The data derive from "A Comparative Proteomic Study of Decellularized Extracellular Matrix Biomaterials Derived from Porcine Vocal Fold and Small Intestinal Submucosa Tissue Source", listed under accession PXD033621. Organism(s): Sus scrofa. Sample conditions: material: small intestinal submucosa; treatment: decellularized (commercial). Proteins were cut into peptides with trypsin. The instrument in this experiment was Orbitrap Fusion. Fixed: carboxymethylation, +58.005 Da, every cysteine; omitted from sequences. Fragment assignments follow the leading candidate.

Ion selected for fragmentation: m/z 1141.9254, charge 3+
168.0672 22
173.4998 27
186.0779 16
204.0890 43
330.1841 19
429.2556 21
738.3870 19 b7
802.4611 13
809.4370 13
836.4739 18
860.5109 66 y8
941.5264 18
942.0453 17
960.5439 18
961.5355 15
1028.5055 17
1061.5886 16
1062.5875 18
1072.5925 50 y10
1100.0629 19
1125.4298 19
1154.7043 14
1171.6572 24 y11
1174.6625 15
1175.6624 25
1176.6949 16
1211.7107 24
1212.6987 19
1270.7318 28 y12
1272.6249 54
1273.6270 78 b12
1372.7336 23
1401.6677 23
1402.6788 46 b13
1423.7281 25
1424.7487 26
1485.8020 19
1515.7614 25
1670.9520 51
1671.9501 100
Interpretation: ALQDPNVAAFM[Oxidation]VEPIQGEAGVVVPDPGYLVGVR (0.60); else other (0.40)
Observed mass: 3422.754 Da